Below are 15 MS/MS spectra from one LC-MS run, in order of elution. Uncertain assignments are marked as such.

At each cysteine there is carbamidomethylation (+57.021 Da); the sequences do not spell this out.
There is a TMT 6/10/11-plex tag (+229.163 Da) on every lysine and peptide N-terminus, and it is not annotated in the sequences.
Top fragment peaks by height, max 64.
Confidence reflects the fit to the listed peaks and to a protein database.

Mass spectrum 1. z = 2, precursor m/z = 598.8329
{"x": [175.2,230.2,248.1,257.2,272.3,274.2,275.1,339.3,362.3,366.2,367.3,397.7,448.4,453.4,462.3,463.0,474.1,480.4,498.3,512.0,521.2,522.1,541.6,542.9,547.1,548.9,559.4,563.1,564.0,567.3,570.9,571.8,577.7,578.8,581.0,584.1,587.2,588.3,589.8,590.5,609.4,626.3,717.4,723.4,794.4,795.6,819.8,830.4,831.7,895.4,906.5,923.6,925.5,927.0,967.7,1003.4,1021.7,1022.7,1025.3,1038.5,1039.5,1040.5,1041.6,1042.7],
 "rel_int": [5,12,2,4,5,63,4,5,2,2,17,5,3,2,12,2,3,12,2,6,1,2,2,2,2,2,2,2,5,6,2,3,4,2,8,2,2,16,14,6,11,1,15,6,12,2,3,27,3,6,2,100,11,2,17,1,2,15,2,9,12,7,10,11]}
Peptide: HLENAEVR
Est. probability: 0.99
Mods: only the fixed ones; Calculated monoisotopic mass: 1195.6512 Da; Error: +0.0 ppm; Matched intensity: 62%
Peak identities: 175.2 -> y1 | 257.2 -> y2-17 | 274.2 -> y2 | 339.3 -> a1 | 367.3 -> b1 | 462.3 -> b2-18 or b6^2+ | 480.4 -> b2 | 588.3 -> y5 | 589.8 -> precursor-18^2+ | 609.4 -> b3 | 717.4 -> y6 | 723.4 -> b4 | 794.4 -> b5 | 795.6 -> b5 13C | 830.4 -> y7 | 923.6 -> b6 | 1022.7 -> b7

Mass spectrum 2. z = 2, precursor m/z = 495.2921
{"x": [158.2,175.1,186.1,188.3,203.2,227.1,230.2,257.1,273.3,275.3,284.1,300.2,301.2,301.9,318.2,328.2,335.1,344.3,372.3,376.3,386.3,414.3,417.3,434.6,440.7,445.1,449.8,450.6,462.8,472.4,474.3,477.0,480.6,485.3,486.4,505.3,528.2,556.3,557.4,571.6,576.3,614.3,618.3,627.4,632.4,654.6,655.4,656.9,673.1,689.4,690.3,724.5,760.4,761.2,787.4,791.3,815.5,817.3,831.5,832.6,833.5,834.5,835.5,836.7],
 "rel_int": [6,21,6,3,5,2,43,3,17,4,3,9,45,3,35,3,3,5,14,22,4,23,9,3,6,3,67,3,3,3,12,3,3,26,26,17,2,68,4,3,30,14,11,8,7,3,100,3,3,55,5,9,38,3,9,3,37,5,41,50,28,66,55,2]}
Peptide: ALAAVCR
Est. probability: 0.99
Mods: only the fixed ones; Calculated monoisotopic mass: 988.5691 Da; Error: +0.6 ppm; Matched intensity: 45%
Peak identities: 158.2 -> y1-17 | 175.1 -> y1 | 273.3 -> a1 | 301.2 -> b1 | 335.1 -> y2 | 386.3 -> a2 | 414.3 -> b2 | 417.3 -> y3-17 | 485.3 -> b3 | 486.4 -> precursor-18^2+ | 505.3 -> y4 | 556.3 -> b4 | 557.4 -> b4 13C | 576.3 -> y5 | 627.4 -> a5 | 655.4 -> b5 | 689.4 -> y6 | 690.3 -> y6 13C | 815.5 -> b6

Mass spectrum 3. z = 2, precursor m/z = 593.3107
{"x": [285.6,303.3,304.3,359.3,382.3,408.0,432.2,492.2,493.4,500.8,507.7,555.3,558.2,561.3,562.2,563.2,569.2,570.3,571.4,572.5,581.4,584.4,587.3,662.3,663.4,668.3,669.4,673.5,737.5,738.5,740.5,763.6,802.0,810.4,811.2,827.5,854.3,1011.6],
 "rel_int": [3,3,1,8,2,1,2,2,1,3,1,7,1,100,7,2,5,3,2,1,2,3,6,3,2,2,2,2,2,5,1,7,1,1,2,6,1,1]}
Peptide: M(ox)TYADAIR
Est. probability: 0.90
Mods: oxidation on M1; Calculated monoisotopic mass: 1184.6062 Da; Error: +0.5 ppm; Matched intensity: 8%
Peak identities: 359.3 -> y3 | 584.4 -> precursor-18^2+ | 827.5 -> b5

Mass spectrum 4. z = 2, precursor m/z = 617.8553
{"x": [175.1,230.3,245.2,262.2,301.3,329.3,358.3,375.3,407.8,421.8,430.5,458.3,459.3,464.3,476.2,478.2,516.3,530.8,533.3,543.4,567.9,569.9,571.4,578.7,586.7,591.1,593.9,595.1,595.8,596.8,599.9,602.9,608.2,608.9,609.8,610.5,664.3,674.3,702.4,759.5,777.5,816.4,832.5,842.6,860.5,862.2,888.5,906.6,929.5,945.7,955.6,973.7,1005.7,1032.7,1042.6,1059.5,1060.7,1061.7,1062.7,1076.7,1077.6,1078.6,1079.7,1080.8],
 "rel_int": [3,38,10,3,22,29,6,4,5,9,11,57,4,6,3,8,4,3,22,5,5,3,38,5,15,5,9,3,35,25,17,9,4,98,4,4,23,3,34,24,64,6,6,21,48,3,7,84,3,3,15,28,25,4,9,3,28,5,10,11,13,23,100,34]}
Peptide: VELMGTLSR
Est. probability: 0.99
Mods: only the fixed ones; Calculated monoisotopic mass: 1233.6954 Da; Error: +0.5 ppm; Matched intensity: 61%
Peak identities: 175.1 -> y1 | 245.2 -> y2-17 | 262.2 -> y2 | 301.3 -> a1 | 329.3 -> b1 | 358.3 -> y3-17 | 375.3 -> y3 | 430.5 -> a2 | 458.3 -> b2 | 476.2 -> y4 | 516.3 -> y5-17 | 533.3 -> y5 | 543.4 -> a3 | 571.4 -> b3 | 608.9 -> precursor-18^2+ | 664.3 -> y6 | 702.4 -> b4 | 759.5 -> b5 | 777.5 -> y7 | 832.5 -> a6 | 842.6 -> b6-18 | 860.5 -> b6 | 888.5 -> y8-18 | 906.6 -> y8 | 945.7 -> a7 | 955.6 -> b7-18 | 973.7 -> b7 | 1032.7 -> a8 | 1042.6 -> b8-18 | 1060.7 -> b8 | 1061.7 -> b8 13C

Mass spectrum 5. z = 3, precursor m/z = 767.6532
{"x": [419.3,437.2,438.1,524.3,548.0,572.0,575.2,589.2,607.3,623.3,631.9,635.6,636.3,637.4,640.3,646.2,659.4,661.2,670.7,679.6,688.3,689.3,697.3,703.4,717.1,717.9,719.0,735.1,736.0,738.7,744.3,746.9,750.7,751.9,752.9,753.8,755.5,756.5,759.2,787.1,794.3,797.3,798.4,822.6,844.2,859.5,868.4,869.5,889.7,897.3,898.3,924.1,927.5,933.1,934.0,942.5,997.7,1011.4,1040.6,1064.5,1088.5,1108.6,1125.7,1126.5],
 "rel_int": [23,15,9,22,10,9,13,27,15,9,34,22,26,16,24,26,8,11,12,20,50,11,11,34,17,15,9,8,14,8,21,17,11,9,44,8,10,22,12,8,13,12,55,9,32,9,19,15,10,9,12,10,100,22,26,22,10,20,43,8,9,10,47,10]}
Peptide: CQM(ox)ACMDAGYACISFDR
Est. probability: 0.60
Also possible: CQMACM(ox)DAGYACISFDR (prob. 0.30)
Peak identities for the first candidate: 437.2 -> y3 | 524.3 -> y4 | 607.3 -> b8^2+ | 703.4 -> y12^2+ | 752.9 -> b11^2+ | 797.3 -> y6 | 868.4 -> y7 | 933.1 -> b14^2+ | 1088.5 -> y9

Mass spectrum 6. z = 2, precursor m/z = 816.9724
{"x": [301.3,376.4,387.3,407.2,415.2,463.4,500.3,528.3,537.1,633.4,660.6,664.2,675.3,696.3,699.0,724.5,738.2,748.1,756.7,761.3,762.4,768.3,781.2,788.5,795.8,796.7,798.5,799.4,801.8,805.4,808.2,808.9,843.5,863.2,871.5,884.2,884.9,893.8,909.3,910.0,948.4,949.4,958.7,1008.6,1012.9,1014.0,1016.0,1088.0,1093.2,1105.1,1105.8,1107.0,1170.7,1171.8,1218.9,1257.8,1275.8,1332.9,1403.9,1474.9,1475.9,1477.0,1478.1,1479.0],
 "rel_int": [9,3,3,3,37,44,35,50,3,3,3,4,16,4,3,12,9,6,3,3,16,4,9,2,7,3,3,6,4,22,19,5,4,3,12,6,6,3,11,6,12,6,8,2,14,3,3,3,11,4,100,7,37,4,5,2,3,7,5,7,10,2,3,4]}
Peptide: ANIPVFSPDSK
Est. probability: 0.99
Mods: only the fixed ones; Calculated monoisotopic mass: 1631.9289 Da; Error: +0.9 ppm; Matched intensity: 65%
Peak identities: 301.3 -> b1 | 376.4 -> y1 | 387.3 -> a2 | 415.2 -> b2 | 463.4 -> y2 | 500.3 -> a3 | 528.3 -> b3 | 675.3 -> y4 | 724.5 -> b5 | 762.4 -> y5 | 808.2 -> precursor-18^2+ | 871.5 -> b6 | 909.3 -> y6 | 958.7 -> b7 | 1008.6 -> y7 | 1105.8 -> y8 | 1170.7 -> b9 | 1171.8 -> b9 13C | 1218.9 -> y9 | 1257.8 -> b10 | 1332.9 -> y10

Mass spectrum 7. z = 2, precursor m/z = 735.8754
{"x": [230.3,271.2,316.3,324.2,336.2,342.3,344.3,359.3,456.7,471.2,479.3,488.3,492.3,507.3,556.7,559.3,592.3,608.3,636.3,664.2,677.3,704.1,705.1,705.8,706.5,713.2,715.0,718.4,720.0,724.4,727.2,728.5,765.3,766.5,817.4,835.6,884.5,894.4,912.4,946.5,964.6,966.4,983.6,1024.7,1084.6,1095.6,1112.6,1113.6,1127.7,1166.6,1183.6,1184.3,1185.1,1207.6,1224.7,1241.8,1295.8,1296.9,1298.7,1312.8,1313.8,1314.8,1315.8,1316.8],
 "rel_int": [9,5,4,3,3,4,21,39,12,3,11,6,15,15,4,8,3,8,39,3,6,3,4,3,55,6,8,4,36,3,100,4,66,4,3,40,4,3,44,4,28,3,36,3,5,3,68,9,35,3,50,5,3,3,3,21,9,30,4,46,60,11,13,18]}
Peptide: NYEEFAEALR
Est. probability: 0.99
Mods: only the fixed ones; Calculated monoisotopic mass: 1469.7353 Da; Error: +0.6 ppm; Matched intensity: 69%
Peak identities: 316.3 -> a1 | 342.3 -> y3-17 | 344.3 -> b1 | 359.3 -> y3 | 471.2 -> y4-17 | 479.3 -> a2 | 488.3 -> y4 | 507.3 -> b2 | 559.3 -> y5 | 608.3 -> a3 | 636.3 -> b3 | 706.5 -> y6 | 727.2 -> precursor-18^2+ | 765.3 -> b4 | 766.5 -> b4 13C | 817.4 -> y7-18 | 835.6 -> y7 | 884.5 -> a5 | 894.4 -> b5-18 | 912.4 -> b5 | 946.5 -> y8-18 | 964.6 -> y8 | 966.4 -> b6-17 | 983.6 -> b6 | 1084.6 -> a7 | 1095.6 -> b7-17 | 1112.6 -> b7 | 1113.6 -> b7 13C | 1127.7 -> y9 | 1166.6 -> b8-17 | 1183.6 -> b8 | 1296.9 -> b9

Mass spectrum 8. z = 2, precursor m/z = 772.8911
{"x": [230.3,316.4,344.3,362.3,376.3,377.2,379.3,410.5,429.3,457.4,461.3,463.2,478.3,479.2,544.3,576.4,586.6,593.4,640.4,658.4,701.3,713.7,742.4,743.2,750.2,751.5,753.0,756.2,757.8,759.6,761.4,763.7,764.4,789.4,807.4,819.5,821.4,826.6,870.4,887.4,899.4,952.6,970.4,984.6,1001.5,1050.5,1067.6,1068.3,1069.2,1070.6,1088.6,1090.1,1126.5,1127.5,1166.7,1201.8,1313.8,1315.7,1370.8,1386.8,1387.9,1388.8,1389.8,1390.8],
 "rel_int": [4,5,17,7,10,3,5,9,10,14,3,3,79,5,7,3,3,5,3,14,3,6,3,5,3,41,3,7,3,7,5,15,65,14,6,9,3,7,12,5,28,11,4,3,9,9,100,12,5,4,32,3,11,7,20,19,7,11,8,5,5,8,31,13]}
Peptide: NLSNMYDVFGR
Est. probability: 0.99
Mods: only the fixed ones; Calculated monoisotopic mass: 1543.7656 Da; Error: +1.3 ppm; Matched intensity: 62%
Peak identities: 316.4 -> a1 | 344.3 -> b1 | 362.3 -> y3-17 | 379.3 -> y3 | 429.3 -> a2 | 457.4 -> b2 | 461.3 -> y4-17 | 478.3 -> y4 | 479.2 -> y4 13C | 544.3 -> b3 | 576.4 -> y5-17 | 593.4 -> y5 | 640.4 -> b4-18 | 658.4 -> b4 | 764.4 -> precursor-18^2+ | 789.4 -> b5 | 870.4 -> y7-17 | 887.4 -> y7 | 952.6 -> b6 | 984.6 -> y8-17 | 1001.5 -> y8 | 1050.5 -> b7-17 | 1067.6 -> b7 | 1070.6 -> y9-18 | 1088.6 -> y9 | 1166.7 -> b8 | 1201.8 -> y10 | 1313.8 -> b9 | 1370.8 -> b10

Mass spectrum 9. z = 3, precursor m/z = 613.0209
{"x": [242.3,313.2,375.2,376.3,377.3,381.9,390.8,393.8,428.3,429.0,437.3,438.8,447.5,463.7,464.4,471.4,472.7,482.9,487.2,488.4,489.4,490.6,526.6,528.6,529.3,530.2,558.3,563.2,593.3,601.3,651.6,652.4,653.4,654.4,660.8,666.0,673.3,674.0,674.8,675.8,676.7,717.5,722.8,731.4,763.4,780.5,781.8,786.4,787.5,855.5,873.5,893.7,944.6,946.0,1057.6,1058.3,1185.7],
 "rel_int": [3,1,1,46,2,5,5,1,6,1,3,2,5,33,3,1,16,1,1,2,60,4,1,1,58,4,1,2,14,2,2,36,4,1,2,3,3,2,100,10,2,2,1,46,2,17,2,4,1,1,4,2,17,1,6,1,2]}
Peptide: EAGADLSALQYIK
Est. probability: 0.99
Mods: only the fixed ones; Calculated monoisotopic mass: 1836.0399 Da; Error: +0.5 ppm; Matched intensity: 88%
Peak identities: 376.3 -> y1 | 377.3 -> y1 13C | 390.8 -> y4^2+ | 428.3 -> b7-18^2+ | 437.3 -> b7^2+ | 447.5 -> y5^2+ | 463.7 -> b8-18^2+ | 472.7 -> b8^2+ | 489.4 -> y2 | 490.6 -> y2 13C | 529.3 -> b9^2+ | 593.3 -> b10^2+ | 652.4 -> y3 | 653.4 -> y3 13C | 666.0 -> b11-18^2+ | 673.3 -> b5 | 674.8 -> b11^2+ | 731.4 -> b12^2+ | 780.5 -> y4 | 786.4 -> b6 | 787.5 -> b6 13C | 873.5 -> b7 | 944.6 -> b8 | 1057.6 -> b9 | 1185.7 -> b10

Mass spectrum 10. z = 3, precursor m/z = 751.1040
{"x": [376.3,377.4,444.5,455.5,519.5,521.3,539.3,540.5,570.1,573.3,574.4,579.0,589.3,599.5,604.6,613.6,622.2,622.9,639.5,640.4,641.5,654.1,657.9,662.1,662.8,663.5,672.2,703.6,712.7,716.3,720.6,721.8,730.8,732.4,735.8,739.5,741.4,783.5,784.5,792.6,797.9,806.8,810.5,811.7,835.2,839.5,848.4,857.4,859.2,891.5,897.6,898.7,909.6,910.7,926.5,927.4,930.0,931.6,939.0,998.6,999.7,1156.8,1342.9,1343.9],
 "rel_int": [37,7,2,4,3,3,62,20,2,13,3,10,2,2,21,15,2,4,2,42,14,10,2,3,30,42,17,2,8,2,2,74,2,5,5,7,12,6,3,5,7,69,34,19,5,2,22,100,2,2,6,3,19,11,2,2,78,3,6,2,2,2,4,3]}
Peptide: TLEPINTGTSVVGITYK
Est. probability: 0.99
Mods: only the fixed ones; Calculated monoisotopic mass: 2250.2877 Da; Error: +1.1 ppm; Matched intensity: 70%
Peak identities: 376.3 -> y1 | 455.5 -> y6^2+ | 521.3 -> y2-18 | 539.3 -> y2 | 540.5 -> y2 13C | 573.3 -> b3 | 574.4 -> b3 13C | 579.0 -> b9^2+ | 613.6 -> b10-18^2+ | 640.4 -> y3 | 641.5 -> y3 13C | 662.8 -> b11-18^2+ | 672.2 -> b11^2+ | 721.8 -> b12^2+ | 741.4 -> b13-18^2+ or b13-17^2+ | 783.5 -> b5 | 784.5 -> b5 13C | 806.8 -> b14^2+ | 810.5 -> y5 | 811.7 -> y5 13C | 857.4 -> b15^2+ | 897.6 -> b6 | 898.7 -> b6 13C | 909.6 -> y6 | 910.7 -> y6 13C | 998.6 -> b7 | 999.7 -> b7 13C | 1156.8 -> b9 | 1342.9 -> b11 | 1343.9 -> b11 13C

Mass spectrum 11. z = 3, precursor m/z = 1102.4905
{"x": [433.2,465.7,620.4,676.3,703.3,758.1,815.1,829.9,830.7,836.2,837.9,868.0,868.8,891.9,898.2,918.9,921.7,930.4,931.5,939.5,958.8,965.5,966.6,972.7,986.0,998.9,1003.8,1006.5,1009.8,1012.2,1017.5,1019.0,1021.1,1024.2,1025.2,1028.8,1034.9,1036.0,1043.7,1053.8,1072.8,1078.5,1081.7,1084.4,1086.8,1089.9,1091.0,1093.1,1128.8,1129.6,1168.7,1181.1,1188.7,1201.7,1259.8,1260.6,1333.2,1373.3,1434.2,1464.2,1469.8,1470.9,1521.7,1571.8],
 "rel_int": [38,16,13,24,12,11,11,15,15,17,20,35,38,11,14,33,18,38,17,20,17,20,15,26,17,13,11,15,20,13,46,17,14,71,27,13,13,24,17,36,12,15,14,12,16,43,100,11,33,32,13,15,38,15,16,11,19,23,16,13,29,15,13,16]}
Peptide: WVHYDPCEGCSDTPLMYECGWGK
Est. probability: 0.99
Mods: only the fixed ones; Calculated monoisotopic mass: 3304.4492 Da; Error: +0.1 ppm; Matched intensity: 35%
Peak identities: 433.2 -> y2 | 465.7 -> b5^2+ | 676.3 -> y4 | 868.8 -> b12^2+ | 918.9 -> b13^2+ | 930.4 -> b5 | 931.5 -> b5 13C | 965.5 -> y6 | 966.6 -> y6 13C | 1024.2 -> b15^2+ | 1089.9 -> b16^2+ | 1128.8 -> y7 | 1188.7 -> y18^2+ | 1259.8 -> y8 | 1260.6 -> y8 13C | 1469.8 -> y10 | 1470.9 -> y10 13C

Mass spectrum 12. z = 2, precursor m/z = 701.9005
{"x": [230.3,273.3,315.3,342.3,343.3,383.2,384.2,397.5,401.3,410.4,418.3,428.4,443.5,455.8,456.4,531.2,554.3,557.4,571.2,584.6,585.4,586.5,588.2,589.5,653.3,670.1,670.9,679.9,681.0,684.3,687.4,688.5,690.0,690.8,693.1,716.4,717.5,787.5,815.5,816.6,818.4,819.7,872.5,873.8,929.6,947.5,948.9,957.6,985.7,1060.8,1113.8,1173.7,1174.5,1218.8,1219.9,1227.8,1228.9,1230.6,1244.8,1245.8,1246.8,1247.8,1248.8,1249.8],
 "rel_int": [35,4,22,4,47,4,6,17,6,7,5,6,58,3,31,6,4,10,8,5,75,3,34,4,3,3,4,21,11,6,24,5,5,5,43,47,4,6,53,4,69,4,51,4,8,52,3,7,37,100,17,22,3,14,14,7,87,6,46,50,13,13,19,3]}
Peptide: LLEMVGLQDR
Est. probability: 0.99
Mods: only the fixed ones; Calculated monoisotopic mass: 1401.7853 Da; Error: +0.8 ppm; Matched intensity: 50%
Peak identities: 315.3 -> a1 | 343.3 -> b1 | 418.3 -> y3 | 428.4 -> a2 | 456.4 -> b2 | 531.2 -> y4 | 557.4 -> a3 | 585.4 -> b3 | 586.5 -> b3 13C | 588.2 -> y5 | 687.4 -> y6 | 693.1 -> precursor-18^2+ | 716.4 -> b4 | 717.5 -> b4 13C | 787.5 -> a5 | 815.5 -> b5 | 816.6 -> b5 13C | 818.4 -> y7 | 872.5 -> b6 | 947.5 -> y8 | 957.6 -> a7 | 985.7 -> b7 | 1113.8 -> b8

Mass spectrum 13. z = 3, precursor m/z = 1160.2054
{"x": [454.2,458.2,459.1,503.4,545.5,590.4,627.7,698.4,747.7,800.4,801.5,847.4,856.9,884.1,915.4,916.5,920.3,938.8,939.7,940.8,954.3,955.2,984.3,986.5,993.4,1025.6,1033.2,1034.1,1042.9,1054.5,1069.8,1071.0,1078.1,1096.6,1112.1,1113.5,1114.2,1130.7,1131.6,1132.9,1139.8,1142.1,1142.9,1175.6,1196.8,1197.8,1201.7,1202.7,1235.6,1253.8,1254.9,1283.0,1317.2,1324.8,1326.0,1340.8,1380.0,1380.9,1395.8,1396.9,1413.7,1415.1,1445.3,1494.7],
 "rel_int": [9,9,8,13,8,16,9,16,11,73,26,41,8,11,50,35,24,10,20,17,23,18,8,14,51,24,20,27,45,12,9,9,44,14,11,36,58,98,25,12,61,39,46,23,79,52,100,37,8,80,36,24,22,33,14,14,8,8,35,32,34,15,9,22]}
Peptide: SGESPCPGEAPDPCAGWVAAGPLADPSGTPWR
Est. probability: 0.99
Mods: only the fixed ones; Calculated monoisotopic mass: 3477.5921 Da; Error: +0.7 ppm; Matched intensity: 70%
Peak identities: 458.2 -> y3 | 503.4 -> b3 | 590.4 -> b4 | 627.7 -> y12^2+ | 800.4 -> y7 | 801.5 -> y7 13C | 847.4 -> b6 | 915.4 -> y8 | 916.5 -> y8 13C | 984.3 -> b17-18^2+ | 986.5 -> y9 | 993.4 -> b17^2+ | 1042.9 -> b18^2+ | 1078.1 -> b19^2+ | 1113.5 -> b20^2+ | 1130.7 -> b9 | 1131.6 -> b9 13C | 1139.8 -> y22^2+ | 1142.1 -> b21^2+ | 1196.8 -> y11 | 1197.8 -> y11 13C | 1201.7 -> b10 | 1202.7 -> b10 13C | 1235.6 -> y12-18 | 1253.8 -> y12 | 1254.9 -> y12 13C | 1283.0 -> b24^2+ | 1324.8 -> y13 | 1326.0 -> y13 13C | 1380.0 -> b26-18^2+ | 1395.8 -> y14 | 1413.7 -> b12 | 1445.3 -> y28^2+ | 1494.7 -> y15

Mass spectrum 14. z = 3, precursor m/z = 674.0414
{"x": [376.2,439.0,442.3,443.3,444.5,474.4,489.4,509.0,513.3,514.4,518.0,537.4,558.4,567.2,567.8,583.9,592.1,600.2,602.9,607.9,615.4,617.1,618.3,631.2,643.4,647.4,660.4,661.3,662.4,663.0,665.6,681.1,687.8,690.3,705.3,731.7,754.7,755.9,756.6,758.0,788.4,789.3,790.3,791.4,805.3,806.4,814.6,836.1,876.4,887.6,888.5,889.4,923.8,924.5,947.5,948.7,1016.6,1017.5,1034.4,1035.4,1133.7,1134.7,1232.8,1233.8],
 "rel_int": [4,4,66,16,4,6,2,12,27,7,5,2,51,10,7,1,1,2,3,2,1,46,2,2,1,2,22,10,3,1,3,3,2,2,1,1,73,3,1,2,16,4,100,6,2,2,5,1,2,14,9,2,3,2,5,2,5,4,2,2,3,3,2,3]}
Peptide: AELFDAASVVQFAPVAR
Est. probability: 0.99
Mods: only the fixed ones; Calculated monoisotopic mass: 2019.0992 Da; Error: +1.6 ppm; Matched intensity: 84%
Peak identities: 442.3 -> y4 | 443.3 -> y4 13C | 509.0 -> b8-18^2+ | 513.3 -> y5 | 514.4 -> y5 13C | 518.0 -> b8^2+ | 558.4 -> b9-18^2+ | 567.2 -> b9^2+ | 607.9 -> b10-18^2+ | 617.1 -> b10^2+ | 660.4 -> y6 | 661.3 -> y6 13C | 681.1 -> b11^2+ | 754.7 -> b12^2+ | 788.4 -> y7 | 789.3 -> y7 13C | 790.3 -> b13^2+ | 887.6 -> y8 | 888.5 -> y8 13C | 923.8 -> b16^2+ | 947.5 -> b7 | 1016.6 -> b8-18 | 1017.5 -> b8-18 13C | 1133.7 -> b9

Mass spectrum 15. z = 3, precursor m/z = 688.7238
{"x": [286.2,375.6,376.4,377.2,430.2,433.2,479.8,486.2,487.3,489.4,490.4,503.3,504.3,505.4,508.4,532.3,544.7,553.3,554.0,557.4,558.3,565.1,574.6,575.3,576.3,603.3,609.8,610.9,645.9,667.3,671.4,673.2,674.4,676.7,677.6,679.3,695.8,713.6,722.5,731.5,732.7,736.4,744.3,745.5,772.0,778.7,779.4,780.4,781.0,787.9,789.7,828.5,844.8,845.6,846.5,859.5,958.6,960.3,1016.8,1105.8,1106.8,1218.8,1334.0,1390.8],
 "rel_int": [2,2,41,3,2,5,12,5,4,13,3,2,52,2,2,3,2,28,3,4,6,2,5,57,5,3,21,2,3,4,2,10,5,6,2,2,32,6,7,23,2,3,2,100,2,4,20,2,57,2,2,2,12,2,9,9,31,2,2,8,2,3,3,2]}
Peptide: QTDVWVFLDGVAQK
Est. probability: 0.99
Mods: only the fixed ones; Calculated monoisotopic mass: 2063.1457 Da; Error: +1.9 ppm; Matched intensity: 78%
Peak identities: 376.4 -> y1 | 377.2 -> y1 13C | 504.3 -> y2 | 505.4 -> y2 13C | 553.3 -> b7^2+ | 558.3 -> y3-17 | 575.3 -> y3 | 576.3 -> y3 13C | 603.3 -> y9^2+ | 609.8 -> b8^2+ | 667.3 -> b9^2+ | 673.2 -> b4 | 695.8 -> b10^2+ | 731.5 -> y5 | 736.4 -> b11-18^2+ | 745.5 -> b11^2+ | 781.0 -> b12^2+ | 828.5 -> y6-18 | 844.8 -> b13^2+ or y13-18^2+ | 846.5 -> y6 | 859.5 -> b5 | 958.6 -> b6 | 1105.8 -> b7 | 1218.8 -> b8 | 1390.8 -> b10

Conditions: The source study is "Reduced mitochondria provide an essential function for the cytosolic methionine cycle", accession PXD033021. The sample is from Paratrimastix pyriformis. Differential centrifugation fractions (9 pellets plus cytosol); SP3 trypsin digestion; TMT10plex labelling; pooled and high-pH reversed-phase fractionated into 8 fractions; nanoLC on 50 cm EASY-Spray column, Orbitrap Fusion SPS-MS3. Conditions of this sample: material: cells; tmt channels: differential centrifugation subcellular fractions (LOPIT). For digestion, trypsin was used. The fragmentation method was CID, and the measurements were made on Orbitrap Fusion. Fragment m/z values are accurate only to about 0.5.